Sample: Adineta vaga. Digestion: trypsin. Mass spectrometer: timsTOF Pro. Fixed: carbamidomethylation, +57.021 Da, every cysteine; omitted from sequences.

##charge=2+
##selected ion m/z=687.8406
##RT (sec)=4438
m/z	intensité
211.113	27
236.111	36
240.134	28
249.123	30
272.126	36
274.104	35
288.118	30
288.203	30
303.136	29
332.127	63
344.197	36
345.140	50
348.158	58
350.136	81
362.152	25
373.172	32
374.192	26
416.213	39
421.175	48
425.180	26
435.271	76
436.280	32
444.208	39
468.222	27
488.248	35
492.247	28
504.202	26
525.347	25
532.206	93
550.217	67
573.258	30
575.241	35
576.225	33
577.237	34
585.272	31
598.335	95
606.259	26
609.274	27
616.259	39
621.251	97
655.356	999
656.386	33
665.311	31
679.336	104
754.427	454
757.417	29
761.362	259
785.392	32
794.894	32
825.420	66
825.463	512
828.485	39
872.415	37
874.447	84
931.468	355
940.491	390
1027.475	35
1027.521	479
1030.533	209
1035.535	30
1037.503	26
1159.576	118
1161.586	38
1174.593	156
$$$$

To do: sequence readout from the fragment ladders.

The neutral mass of the precursor (m/z 687.8406, 2+) is 1373.667 Da.

y ions, from the C-terminus, starting at water plus a proton (19.018):
y2 288.203: +269.185 = a gap consistent with L/I + R
y3 435.271: +147.068 = F
y4 598.335: +163.064 = Y
y5 655.356: +57.021 = G
y6 754.427: +99.071 = V
y7 825.463: +71.036 = A
y8 940.491: +115.028 = D
y9 1027.521: +87.030 = S
y10 1174.593: +147.072 = F
Beyond the last y ion, up to the whole peptide (MH+): 200.08 = a gap consistent with A + E

b ions in order from the N-terminus, measured from a proton (1.007):
b? 348.158: +347.151 = an unassigned stretch
b? 550.217: +202.059 = a gap consistent with A + M, or D + S
b? 621.251: +71.034 = A

The steps fix {200.08}FSDAVGYF{269.185}, where a mass stands for residues that they leave open.

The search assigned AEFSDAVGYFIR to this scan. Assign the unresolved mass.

AE accounts for the 200.08 gap (calc. 200.080).
IR accounts for the 269.185 gap (calc. 269.185).
Whole peptide: calculated 1373.662 Da, measured 1373.667.

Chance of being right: 99%
Annotation: 288.203 y(2), 435.271 y(3), 598.335 y(4), 655.356 y(5), 754.427 y(6), 825.463 y(7), 940.491 y(8), 1027.521 y(9), 1174.593 y(10), 348.158 b(3), 550.217 b(5), 621.251 b(6), 532.206 b(5)-H2O, 679.336 prec-NH3(2+), 274.104 internal SDA, 332.127 internal FSD-H2O, 350.136 internal FSD, 373.172 internal SDAV, 421.175 internal FSDA